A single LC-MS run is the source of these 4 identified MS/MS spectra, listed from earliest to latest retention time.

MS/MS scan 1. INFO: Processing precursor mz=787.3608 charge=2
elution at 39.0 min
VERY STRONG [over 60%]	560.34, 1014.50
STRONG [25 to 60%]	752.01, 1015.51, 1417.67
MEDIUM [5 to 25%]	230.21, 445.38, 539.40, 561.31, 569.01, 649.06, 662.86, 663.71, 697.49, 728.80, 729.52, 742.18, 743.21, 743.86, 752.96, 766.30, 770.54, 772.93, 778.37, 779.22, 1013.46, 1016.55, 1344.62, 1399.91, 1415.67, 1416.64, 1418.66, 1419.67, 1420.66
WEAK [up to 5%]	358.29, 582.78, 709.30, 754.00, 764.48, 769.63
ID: [+229.1629]-GASDK[+229.1629]C[+57.0215]SC[+57.0215]C[+57.0215]A, 0.99
Formula: C55[13C]8H106N16[15N]2O22S3
Matched intensity: 48%
Bond coverage: 6 of 9
Organism: Homo sapiens
Peak assignments: 358.29 -> b2, 445.38 -> b3, 539.40 -> b6++, 560.34 -> b4, 561.31 -> b4 iso1, 662.86 -> b8++, 743.21 -> b9++, 778.37 -> prec-H2O++, 1014.50 -> y6, 1015.51 -> y6 iso1

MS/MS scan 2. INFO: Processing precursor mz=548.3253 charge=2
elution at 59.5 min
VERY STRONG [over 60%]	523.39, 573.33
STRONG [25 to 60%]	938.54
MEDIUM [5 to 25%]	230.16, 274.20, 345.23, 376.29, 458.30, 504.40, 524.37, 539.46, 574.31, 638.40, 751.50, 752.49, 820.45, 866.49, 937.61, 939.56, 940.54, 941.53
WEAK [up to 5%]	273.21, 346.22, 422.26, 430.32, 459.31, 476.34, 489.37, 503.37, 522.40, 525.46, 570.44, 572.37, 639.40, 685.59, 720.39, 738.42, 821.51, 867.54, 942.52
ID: [+229.1629]-DLNIHVR, 0.95
Formula: C45[13C]4H83N14[15N]O13
Matched intensity: 26%
Bond coverage: 4 of 6
Organism: Homo sapiens
Peak assignments: 274.20 -> y2, 345.23 -> b1, 376.29 -> y6++, 430.32 -> a2, 458.30 -> b2, 459.31 -> b2 iso1, 524.37 -> y4, 525.46 -> y4 iso1, 539.46 -> prec-H2O++, 572.37 -> b3, 638.40 -> y5, 639.40 -> y5 iso1, 751.50 -> y6, 752.49 -> y6 iso1

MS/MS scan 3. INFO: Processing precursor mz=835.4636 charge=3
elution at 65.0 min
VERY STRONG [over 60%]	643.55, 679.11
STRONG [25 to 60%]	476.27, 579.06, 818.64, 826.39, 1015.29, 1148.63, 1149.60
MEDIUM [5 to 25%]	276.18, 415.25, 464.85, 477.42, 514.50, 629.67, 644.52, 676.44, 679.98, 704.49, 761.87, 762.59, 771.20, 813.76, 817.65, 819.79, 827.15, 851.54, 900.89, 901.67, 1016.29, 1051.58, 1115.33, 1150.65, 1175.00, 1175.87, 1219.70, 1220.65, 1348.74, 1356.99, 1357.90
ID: [+229.1629]-NQK[+229.1629]VVEEAPSIFLDAETR, 0.99
Formula: C105[13C]8H184N26[15N]2O35
Matched intensity: 74%
Bond coverage: 12 of 17
Organism: Homo sapiens
Peak assignments: 276.18 -> y2, 415.25 -> b3++, 464.85 -> b4++, 476.27 -> y4, 477.42 -> y4 iso1, 514.50 -> b5++, 579.06 -> b6++, 643.55 -> b7++, 679.11 -> b8++, 704.49 -> y6, 761.87 -> b10-H2O++, 771.20 -> b10++, 818.64 -> b11-H2O++, 851.54 -> y7, 900.89 -> b12++, 1015.29 -> b14++, 1051.58 -> y9, 1115.33 -> b16++, 1148.63 -> y10, 1149.60 -> y10 iso1, 1219.70 -> y11, 1220.65 -> y11 iso1, 1348.74 -> y12, 1356.99 -> b8, 1357.90 -> b8 iso1

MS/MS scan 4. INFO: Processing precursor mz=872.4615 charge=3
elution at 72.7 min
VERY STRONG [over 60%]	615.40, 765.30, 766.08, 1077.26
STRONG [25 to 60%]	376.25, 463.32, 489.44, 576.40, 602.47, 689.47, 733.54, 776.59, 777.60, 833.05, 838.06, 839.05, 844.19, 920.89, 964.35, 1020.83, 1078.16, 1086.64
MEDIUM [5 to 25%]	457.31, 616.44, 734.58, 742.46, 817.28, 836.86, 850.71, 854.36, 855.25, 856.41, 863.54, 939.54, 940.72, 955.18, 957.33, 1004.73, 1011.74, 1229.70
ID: [+229.1629]-REEEEVLDQGDFYSLLSK[+229.1629], 0.90
Formula: C110[13C]8H185N25[15N]2O39
Matched intensity: 55%
Bond coverage: 8 of 17
Organism: Homo sapiens
Peak assignments: 376.25 -> y1, 463.32 -> y2, 576.40 -> y3, 615.40 -> b8++, 689.47 -> y4, 742.46 -> y11-H2O++, 765.30 -> b11++, 776.59 -> y5, 839.05 -> b12++, 920.89 -> b13++, 939.54 -> y6, 955.18 -> b14-H2O++, 964.35 -> b14++, 1020.83 -> b15++, 1077.26 -> b16++, 1086.64 -> y7, 1229.70 -> b8

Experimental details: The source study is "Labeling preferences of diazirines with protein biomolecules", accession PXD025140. Sample organism: Homo sapiens. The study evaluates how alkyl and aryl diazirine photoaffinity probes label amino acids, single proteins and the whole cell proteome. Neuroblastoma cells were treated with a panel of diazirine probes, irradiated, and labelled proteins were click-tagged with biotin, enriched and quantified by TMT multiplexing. Sample details: strain: SK-N-SH; material: cells; extract: streptavidin enrichment of probe-labelled proteins, tryptic peptides; fraction: fraction 3. Protease: trypsin. Run on Orbitrap Fusion, fragmented with CID. Fragment tolerance: 0.5 m/z.